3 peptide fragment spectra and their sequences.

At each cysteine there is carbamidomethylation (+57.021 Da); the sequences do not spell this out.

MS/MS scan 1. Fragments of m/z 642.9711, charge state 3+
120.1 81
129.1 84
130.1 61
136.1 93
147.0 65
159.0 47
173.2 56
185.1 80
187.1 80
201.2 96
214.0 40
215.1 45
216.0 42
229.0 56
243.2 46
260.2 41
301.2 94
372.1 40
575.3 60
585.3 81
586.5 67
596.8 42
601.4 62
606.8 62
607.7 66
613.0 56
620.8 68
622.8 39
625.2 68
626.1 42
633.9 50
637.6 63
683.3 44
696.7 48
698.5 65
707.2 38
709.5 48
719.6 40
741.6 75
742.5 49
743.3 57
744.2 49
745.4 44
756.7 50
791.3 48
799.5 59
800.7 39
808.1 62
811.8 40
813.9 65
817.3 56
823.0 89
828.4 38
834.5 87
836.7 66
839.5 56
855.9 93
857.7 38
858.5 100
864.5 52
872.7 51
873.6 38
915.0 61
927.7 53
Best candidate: QENGMPEEPATTARGGPGK (90%)
Matched peaks: y(3) = 301.2; b(16) 2+ = 813.9; y(1) = 147.0; y(8) = 743.3; b(3) = 372.1

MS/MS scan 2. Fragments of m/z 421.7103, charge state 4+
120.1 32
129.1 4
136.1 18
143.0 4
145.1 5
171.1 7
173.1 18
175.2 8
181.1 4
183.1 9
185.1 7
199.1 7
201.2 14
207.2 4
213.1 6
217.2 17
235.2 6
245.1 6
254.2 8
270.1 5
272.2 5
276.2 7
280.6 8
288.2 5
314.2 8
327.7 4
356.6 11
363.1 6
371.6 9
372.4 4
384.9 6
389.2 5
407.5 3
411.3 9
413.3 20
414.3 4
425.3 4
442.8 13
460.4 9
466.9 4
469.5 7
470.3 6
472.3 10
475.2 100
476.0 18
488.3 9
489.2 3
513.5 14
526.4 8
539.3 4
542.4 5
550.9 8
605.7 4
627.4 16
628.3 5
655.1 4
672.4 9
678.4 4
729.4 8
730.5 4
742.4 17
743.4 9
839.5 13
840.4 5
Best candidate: VTATDLDEPDTLHTR (99%)
Matched peaks: y(3) = 413.3; a(2) = 173.1; y(6) = 742.4; y(5) = 627.4; b(2) = 201.2; y(7) = 839.5; b(2)-H2O = 183.1; b(5) = 488.3; y(7)-H2O 2+ = 411.3; y(6) isotope = 743.4; y(5) 2+ = 314.2; b(3)-H2O = 254.2; y(1) = 175.2; y(4) = 526.4; y(2) = 276.2; y(5) isotope = 628.3; b(3) = 272.2; y(7) isotope = 840.4; y(9) 2+ = 542.4; y(3) 2+ = 207.2; b(5) isotope = 489.2

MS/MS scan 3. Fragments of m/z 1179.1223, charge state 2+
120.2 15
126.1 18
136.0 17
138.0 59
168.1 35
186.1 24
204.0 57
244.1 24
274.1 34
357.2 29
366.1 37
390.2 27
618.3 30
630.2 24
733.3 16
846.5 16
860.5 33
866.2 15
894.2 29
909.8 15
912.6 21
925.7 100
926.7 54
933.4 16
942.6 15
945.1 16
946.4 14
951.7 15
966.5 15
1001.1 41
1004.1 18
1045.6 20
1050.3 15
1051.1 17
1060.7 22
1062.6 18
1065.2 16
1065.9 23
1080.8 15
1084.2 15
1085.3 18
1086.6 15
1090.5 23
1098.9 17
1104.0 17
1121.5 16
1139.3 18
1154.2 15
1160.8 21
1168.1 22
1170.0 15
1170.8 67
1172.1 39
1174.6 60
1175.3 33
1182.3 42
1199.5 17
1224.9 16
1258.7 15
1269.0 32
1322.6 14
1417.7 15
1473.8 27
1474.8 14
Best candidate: DQIVDLTVGNNKTLLDIDNTR (99%)
Matched peaks: y(18) 2+ = 1001.1; y(5) = 618.3; y(16) 2+ = 894.2; b(3) = 357.2; y(3) = 390.2; y(13) = 1473.8; b(2) = 244.1; y(9) = 1060.7; y(20) 2+ = 1121.5; y(7) = 846.5; y(6) = 733.3; p-H2O 2+ = 1170.0; y(8)-NH3 or y(17)-H2O 2+ = 942.6; y(17) 2+ = 951.7; y(13) isotope = 1474.8

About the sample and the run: Biological source: Homo sapiens. Neuron-derived exosomes were immunocaptured with an L1CAM antibody from the plasma of Parkinson disease patients to set up a rapid characterization workflow. Label-free LC-MS/MS was used to check the reproducibility of the enrichment (replicate enrichments) and to profile the exosome proteins of individual Parkinson disease patients. Conditions of this sample: material: neuron-derived exosomes from blood plasma; clinical group: Parkinson disease; extract: L1CAM immunocapture, S-trap tryptic digest. Peptides were produced with trypsin as the protease. MS/MS on Orbitrap Fusion, fragmentation by HCD. Fragment tolerance: 0.5 m/z.